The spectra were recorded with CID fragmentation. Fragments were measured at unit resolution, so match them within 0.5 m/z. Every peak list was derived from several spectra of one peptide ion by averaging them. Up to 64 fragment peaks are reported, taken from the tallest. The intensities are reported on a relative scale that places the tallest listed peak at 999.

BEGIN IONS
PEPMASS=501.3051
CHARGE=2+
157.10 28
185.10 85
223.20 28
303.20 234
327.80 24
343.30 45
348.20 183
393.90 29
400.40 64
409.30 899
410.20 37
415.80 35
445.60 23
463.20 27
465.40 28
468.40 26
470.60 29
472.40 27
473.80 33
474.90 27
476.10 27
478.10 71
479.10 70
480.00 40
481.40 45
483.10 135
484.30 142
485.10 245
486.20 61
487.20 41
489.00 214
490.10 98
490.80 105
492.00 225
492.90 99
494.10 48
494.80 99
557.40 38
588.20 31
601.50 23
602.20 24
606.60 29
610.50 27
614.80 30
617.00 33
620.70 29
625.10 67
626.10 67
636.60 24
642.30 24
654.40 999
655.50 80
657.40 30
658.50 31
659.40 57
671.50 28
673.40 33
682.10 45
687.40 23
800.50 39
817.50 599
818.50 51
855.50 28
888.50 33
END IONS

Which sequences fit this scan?
LAYPTLPVK (very high)

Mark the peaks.
a2 (157.10); b2 (185.10); y3 (343.30); b3 (348.20); y7++ (409.30); y5 (557.40); y6 (654.40); y6 M+1 (655.50); b6 (659.40); y7-NH3 (800.50); y7 (817.50); y7 M+1 (818.50); b8 (855.50); y8 (888.50)